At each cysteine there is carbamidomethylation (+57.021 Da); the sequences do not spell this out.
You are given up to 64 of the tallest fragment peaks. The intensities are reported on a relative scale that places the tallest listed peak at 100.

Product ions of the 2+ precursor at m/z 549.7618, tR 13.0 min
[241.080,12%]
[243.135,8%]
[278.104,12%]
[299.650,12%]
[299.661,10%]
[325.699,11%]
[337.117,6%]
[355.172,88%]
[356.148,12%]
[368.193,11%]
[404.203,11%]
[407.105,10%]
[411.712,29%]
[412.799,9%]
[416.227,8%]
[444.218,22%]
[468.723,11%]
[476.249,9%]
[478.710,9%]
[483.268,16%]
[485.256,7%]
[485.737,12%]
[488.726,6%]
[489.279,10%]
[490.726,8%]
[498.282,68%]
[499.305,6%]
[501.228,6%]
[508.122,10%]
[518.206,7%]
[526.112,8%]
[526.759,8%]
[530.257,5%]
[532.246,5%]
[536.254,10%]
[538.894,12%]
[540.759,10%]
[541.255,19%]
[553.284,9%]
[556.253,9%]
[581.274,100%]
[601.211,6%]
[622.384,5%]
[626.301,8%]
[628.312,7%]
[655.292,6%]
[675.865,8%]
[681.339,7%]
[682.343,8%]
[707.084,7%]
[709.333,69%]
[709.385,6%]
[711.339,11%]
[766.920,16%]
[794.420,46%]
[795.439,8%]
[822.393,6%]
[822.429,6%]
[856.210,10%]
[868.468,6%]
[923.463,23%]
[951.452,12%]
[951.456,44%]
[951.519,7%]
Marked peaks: {"b6(2+)": 355.172, "b7(2+)": 411.712, "b4": 444.218, "prec-H2O(2+)": 540.759, "a5": 553.284, "b5": 581.274, "y5": 655.292, "a6": 681.339, "b6": 709.333, "a8": 923.463, "b8": 951.456}
Top hit: RSAEHQIEE
Match confidence: 0.95
Lower-ranked matches: none
Mods: none | Elemental formula: C44H71N15O18 | Theoretical neutral mass: 1097.5102 Da | Precursor mass error: -1.0 ppm | Share of listed intensity explained: 41% | Bonds covered: 5 of 8 | From protein: Ketol-acid reductoisomerase (NADP(+)) (ilvC, B8GXW2) | Location: 308-316 | Observed mass: 1097.509 Da | Specificity: one end was not made by the enzyme | Order not shown by the fragments: R1-E4

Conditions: The sample under study is from Caulobacter vibrioides NA1000. Conditions of this sample: strain: NA1000; medium: PYE. The proteins were cleaved with trypsin. MS/MS acquired on timsTOF Pro.